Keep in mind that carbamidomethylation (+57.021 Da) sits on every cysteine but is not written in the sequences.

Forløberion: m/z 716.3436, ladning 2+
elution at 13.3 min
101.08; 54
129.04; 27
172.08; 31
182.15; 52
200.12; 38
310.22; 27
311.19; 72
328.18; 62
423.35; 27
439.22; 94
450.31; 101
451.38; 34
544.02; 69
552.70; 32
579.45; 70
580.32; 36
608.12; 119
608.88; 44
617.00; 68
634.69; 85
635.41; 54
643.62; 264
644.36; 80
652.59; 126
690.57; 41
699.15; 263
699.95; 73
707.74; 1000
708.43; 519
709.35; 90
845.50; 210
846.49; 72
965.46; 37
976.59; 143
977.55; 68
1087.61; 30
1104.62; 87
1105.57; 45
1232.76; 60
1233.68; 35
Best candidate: QAQQMHEEFRK
Estimated probability: 99%
PTMs: none
Chemical formula: C60H94N20O19S
Mass error: +0.1 ppm
Intensity explained: 84%
Bond coverage: 8 of 10
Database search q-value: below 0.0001
Protein match: Transmembrane protein (TGME49_311230, A0A125YPQ0)
Location: 3652-3662
Taxon: Toxoplasma gondii
Order not shown by the fragments: F9-K11
Peak assignments:
m/z 450.31: y3
m/z 579.45: y4
m/z 708.43: y5
m/z 845.50: y6
m/z 423.35: y6²⁺
m/z 976.59: y7
m/z 1104.62: y8
m/z 1232.76: y9
m/z 617.00: y9²⁺
m/z 652.59: y10²⁺
m/z 200.12: b2
m/z 328.18: b3
m/z 690.57: y5-H2O
m/z 1087.61: y8-NH3
m/z 544.02: y8-H2O²⁺
m/z 608.12: y9-H2O²⁺
m/z 182.15: b2-H2O
m/z 310.22: b3-H2O
m/z 311.19: b3-NH3
m/z 439.22: b4-NH3
m/z 965.46: b8-NH3
m/z 101.08: a1
m/z 172.08: a2
m/z 643.62: b10²⁺ or y10-H2O²⁺
m/z 707.74: prec-H2O²⁺
m/z 451.38: y3 iso1
m/z 709.35: y5 iso1
m/z 846.49: y6 iso1
m/z 977.55: y7 iso1
m/z 1105.57: y8 iso1
m/z 1233.68: y9 iso1

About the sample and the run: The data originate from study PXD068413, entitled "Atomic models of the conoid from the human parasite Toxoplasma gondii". This one is from Toxoplasma gondii. Cryo-EM structures of the Toxoplasma gondii conoid complexes were determined and conoid proteins identified. Proteomics of isolated conoid preparations (gel-separated, pooled sections) supported protein identification; a single run is deposited. For digestion, trypsin was used. Tandem mass spectra were obtained on Orbitrap Eclipse. Fragment tolerance: 0.5 m/z.